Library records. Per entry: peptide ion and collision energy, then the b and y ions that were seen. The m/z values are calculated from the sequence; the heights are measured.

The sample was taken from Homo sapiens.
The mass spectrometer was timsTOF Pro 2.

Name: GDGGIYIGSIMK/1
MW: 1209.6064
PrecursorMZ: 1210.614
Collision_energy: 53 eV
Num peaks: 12
400.183 70 b5
478.269 68 y4
535.291 86 y5
563.246 90 b6
648.375 59 y6
676.330 80 b7
733.352 52 b8
811.438 6 y7
820.384 94 b9
1038.565 62 y10
1064.508 100 b11
1153.592 27 y11

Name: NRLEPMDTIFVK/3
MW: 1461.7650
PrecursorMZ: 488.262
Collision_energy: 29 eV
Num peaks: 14
305.669 80 b5(2+)
384.235 60 b3
428.703 100 b7(2+)
506.334 60 y4
513.278 87 b4
607.381 63 y5
610.331 49 b5
674.868 57 y11(2+)
722.408 34 y6
741.371 66 b6
853.449 51 y7
856.398 62 b7
950.502 26 y8
957.446 36 b8

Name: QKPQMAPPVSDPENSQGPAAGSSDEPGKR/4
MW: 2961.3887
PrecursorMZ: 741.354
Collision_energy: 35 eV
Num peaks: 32
391.205 43 b7(2+)
439.731 70 b8(2+)
457.288 31 y4
489.266 29 b9(2+)
502.244 48 y10(2+)
537.762 50 y11(2+)
586.289 44 y12(2+)
586.331 42 y5
590.295 14 b11(2+)
613.313 37 b5
614.799 38 y13(2+)
684.350 38 b6
701.358 40 y6
760.364 100 b14(2+)
779.366 40 y16(2+)
781.403 19 b7
788.390 37 y7
843.888 28 y17(2+)
875.422 14 y8
892.414 37 y18(2+)
896.420 43 b17(2+)
932.443 22 y9
977.524 26 b9
993.443 25 y20(2+)
1003.480 17 y10
1042.978 22 y21(2+)
1044.494 47 b21(2+)
1064.556 14 b10
1091.504 37 y22(2+)
1140.030 53 y23(2+)
1179.583 35 b11
1228.592 21 y13

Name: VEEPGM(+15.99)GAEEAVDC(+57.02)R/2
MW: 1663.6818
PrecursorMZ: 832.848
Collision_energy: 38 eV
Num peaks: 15
229.118 64 b2
335.150 44 y2
450.177 61 y3
549.245 43 y4
620.282 37 y5
659.271 30 b6
716.292 25 b7
749.325 72 y6
878.367 100 y7
916.372 25 b9
949.404 35 y8
1006.426 55 y9
1153.461 26 y10
1210.483 28 y11
1307.536 50 y12

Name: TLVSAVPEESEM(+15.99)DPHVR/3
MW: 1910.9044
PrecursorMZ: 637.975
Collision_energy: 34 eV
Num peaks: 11
314.207 80 b3
493.722 86 y8(2+)
508.299 70 y4
571.345 65 b6
671.291 97 y11(2+)
797.440 75 b8
849.394 100 y15(2+)
899.404 48 y7
926.483 53 b9
986.436 44 y8
1341.574 24 y11

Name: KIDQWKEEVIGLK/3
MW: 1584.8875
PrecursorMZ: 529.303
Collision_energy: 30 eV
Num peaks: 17
317.218 52 y3
357.213 79 b3
400.227 36 b6(2+)
430.302 43 y4
458.279 59 y8(2+)
529.371 50 y5
551.319 71 y9(2+)
578.803 44 b9(2+)
615.348 75 y10(2+)
658.413 61 y6
671.351 27 b5
672.862 52 y11(2+)
720.398 36 b12(2+)
729.404 71 y12(2+)
787.456 100 y7
799.446 55 b6
915.551 11 y8

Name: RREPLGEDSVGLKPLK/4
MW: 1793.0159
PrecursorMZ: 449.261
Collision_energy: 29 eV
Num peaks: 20
260.197 19 y2
270.156 18 b4(2+)
313.210 12 b2
357.250 57 y3
419.730 21 b7(2+)
442.252 16 b3
477.244 100 b8(2+)
485.345 14 y4
520.760 57 b9(2+)
539.305 22 b4
570.294 18 b10(2+)
598.429 19 y5
598.805 7 b11(2+)
655.347 14 b12(2+)
655.450 51 y6
719.394 16 b13(2+)
838.453 18 b7
953.480 10 b8
956.578 14 y9
1196.602 8 b11